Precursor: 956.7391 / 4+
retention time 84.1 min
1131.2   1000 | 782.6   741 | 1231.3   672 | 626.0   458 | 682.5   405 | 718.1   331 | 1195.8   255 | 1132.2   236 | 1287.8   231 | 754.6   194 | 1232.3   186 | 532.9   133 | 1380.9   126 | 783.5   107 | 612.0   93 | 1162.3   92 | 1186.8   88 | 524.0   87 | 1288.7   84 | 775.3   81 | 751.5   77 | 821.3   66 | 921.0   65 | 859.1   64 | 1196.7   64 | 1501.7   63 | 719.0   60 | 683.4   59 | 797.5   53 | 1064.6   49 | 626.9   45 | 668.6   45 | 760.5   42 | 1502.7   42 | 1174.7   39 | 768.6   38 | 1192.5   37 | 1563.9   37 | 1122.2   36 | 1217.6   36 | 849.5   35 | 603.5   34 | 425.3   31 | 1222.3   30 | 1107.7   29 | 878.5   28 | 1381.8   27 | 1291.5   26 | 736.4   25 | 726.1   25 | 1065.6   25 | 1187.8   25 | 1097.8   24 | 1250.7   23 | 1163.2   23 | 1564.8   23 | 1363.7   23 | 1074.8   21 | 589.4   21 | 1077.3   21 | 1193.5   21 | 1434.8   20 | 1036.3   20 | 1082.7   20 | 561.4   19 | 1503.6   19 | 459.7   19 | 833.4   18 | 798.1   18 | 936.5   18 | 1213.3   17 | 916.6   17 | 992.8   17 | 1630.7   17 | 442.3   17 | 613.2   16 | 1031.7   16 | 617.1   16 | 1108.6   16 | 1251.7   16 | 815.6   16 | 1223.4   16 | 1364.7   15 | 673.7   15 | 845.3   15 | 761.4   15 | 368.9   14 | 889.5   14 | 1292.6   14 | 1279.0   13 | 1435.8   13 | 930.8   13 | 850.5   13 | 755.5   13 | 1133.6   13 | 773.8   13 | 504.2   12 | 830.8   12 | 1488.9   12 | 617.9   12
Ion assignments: 603.5: y5+; 1077.3: y9+; 1192.5: y10+; 1291.5: y11+; 1501.7: y13+; 751.5: y13++; 1131.2: y17++; 754.6: y17+++; 1195.8: y18++; 1231.3: y19++; 1287.8: y20++; 1380.9: y21++; 589.4: b2+; 736.4: b3+; 849.5: b4+; 425.3: b4++; 1064.6: b6+; 532.9: b6++; 1250.7: b7+; 626.0: b7++; 1363.7: b8+; 682.5: b8++; 1434.8: b9+; 1563.9: b10+; 782.6: b10++; 1097.8: b13++; 1162.3: b14++; 775.3: b14+++; 1186.8: y18-H2O++; 524.0: b6-H2O++; 718.1: b9++ or y6+; 850.5: b4+ isotope; 1065.6: b6+ isotope; 1193.5: y10+ isotope; 1251.7: b7+ isotope; 1292.6: y11+ isotope; 1364.7: b8+ isotope; 1435.8: b9+ isotope; 1502.7: y13+ isotope; 1564.8: b10+ isotope
Proposed sequence: (tmtpro)-HFFLSQWIAEPTK(tmtpro)EPIVDEDDDVAEER, 99%
Modified residues: a TMTpro tag on the N-terminus and a TMTpro tag on K13 | Formula: C160[13C]14H261N37[15N]4O55 | Error: +0.9 ppm | Protein match: Retinal-specific phospholipid-transporting ATPase ABCA4 (ABCA4, P78363) | Organism: Homo sapiens | Precursor neutral mass: 3822.927 Da

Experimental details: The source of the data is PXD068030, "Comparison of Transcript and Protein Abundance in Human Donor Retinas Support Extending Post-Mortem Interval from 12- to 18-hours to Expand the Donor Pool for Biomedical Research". Species sampled: Homo sapiens. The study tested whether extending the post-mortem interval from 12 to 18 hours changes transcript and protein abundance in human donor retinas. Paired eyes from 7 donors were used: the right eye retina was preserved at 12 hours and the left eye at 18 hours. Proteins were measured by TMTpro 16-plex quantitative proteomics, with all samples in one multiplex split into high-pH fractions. Sample details: material: retina (macular punch inferior to fovea); mixed in multiplex: post-mortem interval 12 h and 18 h, 7 donors; fraction: high pH fraction 32% acetonitrile. Cleaved with trypsin. Which instrument and fragmentation? Orbitrap Eclipse and CID. Low-resolution MS/MS; allow 0.5 m/z on fragment masses.